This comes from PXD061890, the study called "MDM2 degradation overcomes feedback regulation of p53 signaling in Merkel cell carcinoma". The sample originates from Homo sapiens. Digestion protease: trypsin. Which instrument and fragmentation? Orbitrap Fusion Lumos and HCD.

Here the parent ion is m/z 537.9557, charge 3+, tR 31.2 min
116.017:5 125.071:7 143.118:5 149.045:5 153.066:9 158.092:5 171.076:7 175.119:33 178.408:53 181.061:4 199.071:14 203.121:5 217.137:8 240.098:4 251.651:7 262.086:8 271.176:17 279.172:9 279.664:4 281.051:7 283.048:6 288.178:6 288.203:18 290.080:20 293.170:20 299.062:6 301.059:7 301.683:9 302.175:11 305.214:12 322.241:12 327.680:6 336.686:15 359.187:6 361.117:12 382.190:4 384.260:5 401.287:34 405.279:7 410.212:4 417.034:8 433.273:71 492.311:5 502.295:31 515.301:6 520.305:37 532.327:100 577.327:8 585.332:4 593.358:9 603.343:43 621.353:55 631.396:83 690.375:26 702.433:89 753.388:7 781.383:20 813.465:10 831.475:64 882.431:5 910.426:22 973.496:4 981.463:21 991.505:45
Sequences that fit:
1) (+304.21)-QSTC(+57.02)EAVMILR (very strong)
PTMs: a TMTpro tag on the N-terminus and carbamidomethylation on C4
Formula: C61[13C]7H119N17[15N]2O21S2
Precursor mass error: +0.5 ppm
Backbone bonds with an ion: 10 of 10
Peak assignments: y1 = 175.119, y2 = 288.203, y3 = 401.287, y4 = 532.327, y5 = 631.396, y6 = 702.433, y7 = 831.475, y8 = 991.505, b1 = 433.273, b2 = 520.305, b3 = 621.353, b4 = 781.383, b5 = 910.426, b6 = 981.463, y1-NH3 = 158.092, y2-NH3 = 271.176, y3-NH3 = 384.260, y4-NH3 = 515.301, y7-H2O = 813.465, y8-H2O = 973.496, b2-H2O = 502.295, b3-H2O = 603.343, a1 = 405.279, a2 = 492.311, a3 = 593.358, a4 = 753.388, a5 = 882.431, TC(+57.02) internal = 262.086, C(+57.02)E internal = 290.080, C(+57.02)EA internal = 361.117, intact tag = 305.214